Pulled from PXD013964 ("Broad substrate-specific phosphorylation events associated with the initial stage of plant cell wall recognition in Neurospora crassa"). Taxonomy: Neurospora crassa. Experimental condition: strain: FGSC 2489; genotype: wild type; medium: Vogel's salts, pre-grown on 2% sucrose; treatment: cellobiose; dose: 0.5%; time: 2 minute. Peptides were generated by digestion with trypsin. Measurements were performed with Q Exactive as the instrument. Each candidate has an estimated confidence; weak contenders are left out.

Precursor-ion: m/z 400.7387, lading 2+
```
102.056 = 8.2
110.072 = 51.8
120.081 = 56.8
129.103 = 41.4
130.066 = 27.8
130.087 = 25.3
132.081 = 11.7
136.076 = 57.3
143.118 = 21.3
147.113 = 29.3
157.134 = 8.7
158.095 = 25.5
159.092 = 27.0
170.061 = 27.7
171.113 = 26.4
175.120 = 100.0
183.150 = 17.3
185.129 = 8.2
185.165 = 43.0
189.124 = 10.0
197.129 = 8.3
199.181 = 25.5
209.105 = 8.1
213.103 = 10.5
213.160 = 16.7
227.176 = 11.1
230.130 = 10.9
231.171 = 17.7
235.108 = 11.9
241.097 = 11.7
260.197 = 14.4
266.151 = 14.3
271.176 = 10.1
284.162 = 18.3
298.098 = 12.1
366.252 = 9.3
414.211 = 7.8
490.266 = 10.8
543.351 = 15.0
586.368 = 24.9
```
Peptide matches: {"WAPSVIK": "highly likely, 90%"}
PTMs: none; Backbone bonds with an ion: 3 of 6; From protein: Nuclear distribution protein nudF-2 (nmp-1, Q7RY30); Neutral mass: 799.463 Da; Stretches of unproven order: W1-A2, P3-V5
Fragment matches: {"y1-H2O": 129.103, "y1-NH3": 130.087, "y1": 147.113, "Imm-W": 159.092, "a2": 230.130, "y2": 260.197, "y5": 543.351}